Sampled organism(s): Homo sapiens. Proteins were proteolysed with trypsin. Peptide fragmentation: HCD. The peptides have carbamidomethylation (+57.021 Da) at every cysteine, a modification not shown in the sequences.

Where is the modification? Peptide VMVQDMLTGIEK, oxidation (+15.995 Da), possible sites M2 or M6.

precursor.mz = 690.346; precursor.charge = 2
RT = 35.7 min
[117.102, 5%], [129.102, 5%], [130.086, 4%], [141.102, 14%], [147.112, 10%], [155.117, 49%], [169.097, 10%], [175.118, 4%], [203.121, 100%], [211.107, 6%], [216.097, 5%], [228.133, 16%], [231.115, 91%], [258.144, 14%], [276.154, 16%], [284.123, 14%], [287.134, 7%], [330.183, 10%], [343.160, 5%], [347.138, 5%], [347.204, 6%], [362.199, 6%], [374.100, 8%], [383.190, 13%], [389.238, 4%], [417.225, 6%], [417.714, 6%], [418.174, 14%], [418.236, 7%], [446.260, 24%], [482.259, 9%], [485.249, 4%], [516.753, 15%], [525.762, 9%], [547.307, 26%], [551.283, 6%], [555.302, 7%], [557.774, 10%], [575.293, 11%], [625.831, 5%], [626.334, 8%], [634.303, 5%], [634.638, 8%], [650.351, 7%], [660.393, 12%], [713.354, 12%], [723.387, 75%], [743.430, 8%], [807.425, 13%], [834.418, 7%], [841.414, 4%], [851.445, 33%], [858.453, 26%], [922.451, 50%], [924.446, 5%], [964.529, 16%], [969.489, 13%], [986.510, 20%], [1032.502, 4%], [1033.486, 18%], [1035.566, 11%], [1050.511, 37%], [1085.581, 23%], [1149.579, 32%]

VMVQDM(ox)LTGIEK, modified at M6. Placement on M6 fits b2 at 231.115, y8 at 922.451 and y9 at 1050.511; placement on M2 does not.

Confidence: 99%
Peak annotations: y1 = 147.112; y2 = 276.154; y3 = 389.238; y4 = 446.260; y5 = 547.307; y6 = 660.393; y7 = 807.425; y8 = 922.451; y9 = 1050.511; y9²⁺ = 525.762; y10 = 1149.579; y10²⁺ = 575.293; b2 = 231.115; b3 = 330.183; y1-H2O = 129.102; y1-NH3 = 130.086; y2-H2O = 258.144; y7-CH4SO = 743.430; y8-CH4SO = 858.453; y9-CH4SO = 986.510; y9-H2O = 1032.502; y9-NH3 = 1033.486; y9-H2O²⁺ = 516.753; y10-CH4SO = 1085.581; a2 = 203.121; int. VQ = 228.133; int. VQD = 343.160